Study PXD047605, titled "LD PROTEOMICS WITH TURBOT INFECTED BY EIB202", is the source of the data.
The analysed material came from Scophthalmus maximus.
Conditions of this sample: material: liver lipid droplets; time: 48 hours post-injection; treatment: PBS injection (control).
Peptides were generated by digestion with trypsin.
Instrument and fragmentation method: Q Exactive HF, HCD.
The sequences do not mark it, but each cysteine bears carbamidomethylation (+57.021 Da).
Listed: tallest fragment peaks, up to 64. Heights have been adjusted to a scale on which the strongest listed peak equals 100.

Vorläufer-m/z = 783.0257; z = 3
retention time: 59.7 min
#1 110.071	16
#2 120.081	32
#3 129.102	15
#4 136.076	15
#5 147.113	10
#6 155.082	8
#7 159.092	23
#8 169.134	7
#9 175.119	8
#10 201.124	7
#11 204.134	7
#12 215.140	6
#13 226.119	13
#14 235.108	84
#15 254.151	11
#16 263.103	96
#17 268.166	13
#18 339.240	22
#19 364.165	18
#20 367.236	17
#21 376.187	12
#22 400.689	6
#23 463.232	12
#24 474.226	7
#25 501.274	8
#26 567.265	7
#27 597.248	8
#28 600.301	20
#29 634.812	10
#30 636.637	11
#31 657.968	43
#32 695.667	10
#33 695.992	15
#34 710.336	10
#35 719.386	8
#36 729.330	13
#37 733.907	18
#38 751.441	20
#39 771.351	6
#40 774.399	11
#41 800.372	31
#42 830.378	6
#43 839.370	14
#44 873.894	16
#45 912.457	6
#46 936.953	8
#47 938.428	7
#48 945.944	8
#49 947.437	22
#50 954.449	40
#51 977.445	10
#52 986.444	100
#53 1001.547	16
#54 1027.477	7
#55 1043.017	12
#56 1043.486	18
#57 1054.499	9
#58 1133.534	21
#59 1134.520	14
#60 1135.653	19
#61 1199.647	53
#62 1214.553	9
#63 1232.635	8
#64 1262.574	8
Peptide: DFLPQSHM(ox)IEWFAEHVCGK
Certainty: confident
Modified residues: oxidation on M8
Molecular formula: C106H151N27O30S2
Calculated mass: 2346.0562 Da
Precursor error: -0.4 ppm
Share of listed intensity explained: 61%
Bonds covered: 14 of 18
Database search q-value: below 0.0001
Neutral mass: 2346.055 Da
Stretches of unproven order: D1-F2, P4-Q5, H7-I9
Labelled peaks: H immonium at 110.071; F immonium at 120.081; y1-H2O at 129.102; y1 at 147.113; W immonium at 159.092; y2 at 204.134; PQ internal at 226.119; a2 at 235.108; b2 at 263.103; y3 at 364.165; b3 at 376.187; y7²⁺ at 400.689; y4 at 463.232; y8²⁺ at 474.226; y9²⁺ at 567.265; PQSHM(ox) internal at 597.248; y5 at 600.301; y16³⁺ at 657.968; y6 at 729.330; y7 at 800.372; y13²⁺ at 830.378; y14²⁺ at 873.894; y8 at 947.437; y16-CH4SO²⁺ at 954.449; y16-H2O²⁺ at 977.445; y16²⁺ at 986.444; y9 at 1133.534; b10 at 1214.553; y10 at 1262.574